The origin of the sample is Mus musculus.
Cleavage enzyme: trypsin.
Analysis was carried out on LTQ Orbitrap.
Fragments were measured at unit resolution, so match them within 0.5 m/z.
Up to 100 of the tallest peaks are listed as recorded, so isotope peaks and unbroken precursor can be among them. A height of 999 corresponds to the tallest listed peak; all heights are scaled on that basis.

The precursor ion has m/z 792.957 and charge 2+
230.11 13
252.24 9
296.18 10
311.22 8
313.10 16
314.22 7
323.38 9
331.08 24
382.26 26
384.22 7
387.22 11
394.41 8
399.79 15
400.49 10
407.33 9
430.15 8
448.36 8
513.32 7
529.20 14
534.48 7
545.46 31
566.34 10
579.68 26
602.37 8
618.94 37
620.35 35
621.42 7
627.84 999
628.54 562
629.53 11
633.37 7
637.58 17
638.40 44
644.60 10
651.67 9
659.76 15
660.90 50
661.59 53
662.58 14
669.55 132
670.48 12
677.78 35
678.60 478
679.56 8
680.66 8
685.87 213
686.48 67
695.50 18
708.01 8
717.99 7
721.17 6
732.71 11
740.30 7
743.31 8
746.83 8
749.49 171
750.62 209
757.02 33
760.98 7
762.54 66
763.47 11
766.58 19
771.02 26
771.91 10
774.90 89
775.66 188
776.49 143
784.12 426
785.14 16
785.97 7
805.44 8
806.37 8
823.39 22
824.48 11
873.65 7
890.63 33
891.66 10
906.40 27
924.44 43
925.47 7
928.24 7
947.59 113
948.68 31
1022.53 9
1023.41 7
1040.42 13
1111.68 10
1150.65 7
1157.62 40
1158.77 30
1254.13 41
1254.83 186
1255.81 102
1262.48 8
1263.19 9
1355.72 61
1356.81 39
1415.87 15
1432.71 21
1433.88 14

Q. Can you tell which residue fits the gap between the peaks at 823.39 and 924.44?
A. The step is 101.05; threonine (T) has residue mass 101.05 and matches it.

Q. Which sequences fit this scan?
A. TQTPPLGQTPQLGLK[+6.0201]
Confidence in the match: 99%

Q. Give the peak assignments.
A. 331.08 b(3) | 579.68 y(11)++ | 618.94 y(12)-H2O++ | 620.35 b(6)-H2O | 627.84 y(12)++ | 638.40 b(6) | 661.59 y(6) | 662.58 y(6) isotope | 669.55 y(13)-H2O++ | 678.60 y(13)++ | 762.54 y(7) | 763.47 y(7) isotope | 784.12 precursor-H2O++ | 823.39 b(8) | 824.48 b(8) isotope | 890.63 y(8) | 891.66 y(8) isotope | 906.40 b(9)-H2O | 924.44 b(9) | 925.47 b(9) isotope | 947.59 y(9) | 948.68 y(9) isotope | 1157.62 y(11) | 1158.77 y(11) isotope | 1254.83 y(12) | 1255.81 y(12) isotope | 1355.72 y(13) | 1356.81 y(13) isotope | 1432.71 b(14) | 1433.88 b(14) isotope

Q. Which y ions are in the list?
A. y6, y7, y8, y9, y11, y12 and y13.

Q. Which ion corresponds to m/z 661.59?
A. The signal at m/z 661.59 corresponds to y(6), namely the last 6 residues (PQLGLK), charge 1+.

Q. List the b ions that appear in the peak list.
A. b3, b6, b8, b9 and b14.